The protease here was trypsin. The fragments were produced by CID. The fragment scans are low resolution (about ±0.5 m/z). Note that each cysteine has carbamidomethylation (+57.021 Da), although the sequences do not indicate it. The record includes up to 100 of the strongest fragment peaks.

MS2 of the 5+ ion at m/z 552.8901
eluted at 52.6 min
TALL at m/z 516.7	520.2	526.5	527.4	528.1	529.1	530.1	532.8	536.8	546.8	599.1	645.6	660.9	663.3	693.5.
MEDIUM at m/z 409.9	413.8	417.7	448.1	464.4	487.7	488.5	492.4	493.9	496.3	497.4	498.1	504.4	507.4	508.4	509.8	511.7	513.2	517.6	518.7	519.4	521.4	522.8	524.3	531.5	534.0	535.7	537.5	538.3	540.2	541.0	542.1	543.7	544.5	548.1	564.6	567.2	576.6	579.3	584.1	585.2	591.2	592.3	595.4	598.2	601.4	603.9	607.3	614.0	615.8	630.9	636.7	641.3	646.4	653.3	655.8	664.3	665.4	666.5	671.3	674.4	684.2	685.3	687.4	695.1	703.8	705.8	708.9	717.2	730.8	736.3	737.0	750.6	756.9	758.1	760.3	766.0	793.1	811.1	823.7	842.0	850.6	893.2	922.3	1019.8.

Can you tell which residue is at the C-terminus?
R, arginine.

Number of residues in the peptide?
23 residues long.

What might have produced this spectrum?
DREPSVPHFKPEVQVYENIHLAR
How sure: firm

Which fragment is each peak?
  496.3 y4
  498.1 b4
  585.2 b5
  684.2 b6
  645.6 b11^2+
  567.2 b5-18

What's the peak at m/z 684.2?
Peak m/z 684.2 -> b6: the first 6 residues (DREPSV), charge 1+.

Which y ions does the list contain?
y4.

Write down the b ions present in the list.
b4, b5, b6 and b11.